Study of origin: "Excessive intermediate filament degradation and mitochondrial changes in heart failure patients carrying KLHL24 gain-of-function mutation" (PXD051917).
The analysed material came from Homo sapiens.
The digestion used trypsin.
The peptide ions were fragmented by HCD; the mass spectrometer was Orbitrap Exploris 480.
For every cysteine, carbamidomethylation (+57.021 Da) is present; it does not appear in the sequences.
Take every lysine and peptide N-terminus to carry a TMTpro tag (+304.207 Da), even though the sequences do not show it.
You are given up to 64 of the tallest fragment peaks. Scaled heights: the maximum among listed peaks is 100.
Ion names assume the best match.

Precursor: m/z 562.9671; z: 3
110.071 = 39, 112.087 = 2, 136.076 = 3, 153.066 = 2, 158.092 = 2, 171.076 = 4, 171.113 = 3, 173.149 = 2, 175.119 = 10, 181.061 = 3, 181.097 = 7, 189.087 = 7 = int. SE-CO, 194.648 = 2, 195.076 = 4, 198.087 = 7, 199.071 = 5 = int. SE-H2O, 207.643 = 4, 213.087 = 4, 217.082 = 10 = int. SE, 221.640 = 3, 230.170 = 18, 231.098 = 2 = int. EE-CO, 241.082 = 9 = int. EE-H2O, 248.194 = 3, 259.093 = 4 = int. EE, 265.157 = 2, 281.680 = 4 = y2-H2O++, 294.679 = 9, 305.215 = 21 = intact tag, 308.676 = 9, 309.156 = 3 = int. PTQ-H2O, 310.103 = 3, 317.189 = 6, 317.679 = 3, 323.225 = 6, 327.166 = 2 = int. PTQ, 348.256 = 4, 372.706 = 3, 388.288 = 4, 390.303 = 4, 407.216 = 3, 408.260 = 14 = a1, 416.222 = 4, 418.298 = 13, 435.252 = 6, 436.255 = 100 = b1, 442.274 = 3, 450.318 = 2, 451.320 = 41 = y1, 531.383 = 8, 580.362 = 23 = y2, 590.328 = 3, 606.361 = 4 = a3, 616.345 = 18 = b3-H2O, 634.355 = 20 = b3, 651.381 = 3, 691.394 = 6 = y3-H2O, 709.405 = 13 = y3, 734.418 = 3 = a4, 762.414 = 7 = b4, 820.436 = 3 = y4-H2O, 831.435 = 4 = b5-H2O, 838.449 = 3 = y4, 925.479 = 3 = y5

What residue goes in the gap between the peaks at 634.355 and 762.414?
The distance between the peaks is 128.059, which fits the residue mass of glutamine (Q), 128.059.

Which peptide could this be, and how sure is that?
MPTQSEEEK
Probability correct: 0.99
Alternative assignments: none